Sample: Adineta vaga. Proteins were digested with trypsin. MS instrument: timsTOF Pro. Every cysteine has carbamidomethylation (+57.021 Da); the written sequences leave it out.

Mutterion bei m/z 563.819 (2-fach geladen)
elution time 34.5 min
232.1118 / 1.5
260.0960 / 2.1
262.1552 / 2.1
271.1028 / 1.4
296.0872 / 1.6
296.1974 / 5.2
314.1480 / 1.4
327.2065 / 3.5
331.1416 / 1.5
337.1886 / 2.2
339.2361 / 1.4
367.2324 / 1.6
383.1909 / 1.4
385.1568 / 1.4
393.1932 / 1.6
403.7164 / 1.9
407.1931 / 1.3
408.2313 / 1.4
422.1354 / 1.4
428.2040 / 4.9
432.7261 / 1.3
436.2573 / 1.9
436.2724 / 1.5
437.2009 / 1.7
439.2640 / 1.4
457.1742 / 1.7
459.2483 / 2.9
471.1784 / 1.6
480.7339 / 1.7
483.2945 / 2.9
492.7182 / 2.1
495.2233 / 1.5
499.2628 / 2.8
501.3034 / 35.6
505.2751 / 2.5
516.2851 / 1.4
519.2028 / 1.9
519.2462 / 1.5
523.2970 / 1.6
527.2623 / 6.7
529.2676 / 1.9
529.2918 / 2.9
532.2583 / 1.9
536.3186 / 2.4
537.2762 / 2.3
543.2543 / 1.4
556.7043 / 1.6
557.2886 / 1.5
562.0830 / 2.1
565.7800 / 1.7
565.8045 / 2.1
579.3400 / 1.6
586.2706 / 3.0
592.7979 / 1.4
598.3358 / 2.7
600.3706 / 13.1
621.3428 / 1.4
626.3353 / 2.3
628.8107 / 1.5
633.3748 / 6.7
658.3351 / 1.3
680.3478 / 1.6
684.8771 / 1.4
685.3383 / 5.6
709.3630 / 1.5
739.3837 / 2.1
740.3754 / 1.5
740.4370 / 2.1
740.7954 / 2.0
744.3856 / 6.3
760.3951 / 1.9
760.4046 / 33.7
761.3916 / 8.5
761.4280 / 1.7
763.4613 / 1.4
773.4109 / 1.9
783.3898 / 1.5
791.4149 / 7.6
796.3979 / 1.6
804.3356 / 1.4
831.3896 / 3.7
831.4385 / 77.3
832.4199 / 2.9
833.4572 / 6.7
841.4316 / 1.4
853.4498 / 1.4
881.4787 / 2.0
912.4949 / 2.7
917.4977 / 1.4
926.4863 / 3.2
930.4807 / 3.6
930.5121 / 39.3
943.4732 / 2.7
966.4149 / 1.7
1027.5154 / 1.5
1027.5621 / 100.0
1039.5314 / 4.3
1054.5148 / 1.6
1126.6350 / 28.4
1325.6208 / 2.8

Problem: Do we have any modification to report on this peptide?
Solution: No, nothing to report.

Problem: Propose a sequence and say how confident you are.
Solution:
  VPVACVPTGVK	near certain, 99%

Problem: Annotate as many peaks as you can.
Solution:
b3 296.1974
internal VAC 331.1416
b4 367.2324
y5-H2O 483.2945
y5 501.3034
y10-H2O(2+) 505.2751
b5 527.2623
a6 598.3358
y6 600.3706
b6 626.3353
y7 760.4046
y8 831.4385
y9-H2O 912.4949
y9 930.5121
y10 1027.5621
parent 1126.6350

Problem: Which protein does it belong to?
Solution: Phosphoacetylglucosamine mutase (EDS130_LOCUS21685, A0A815E4S8, Adineta ricciae), residues 350 to 360; the same sequence is also encoded elsewhere (other genes: 13).

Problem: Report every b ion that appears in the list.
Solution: b3, b4, b5 and b6.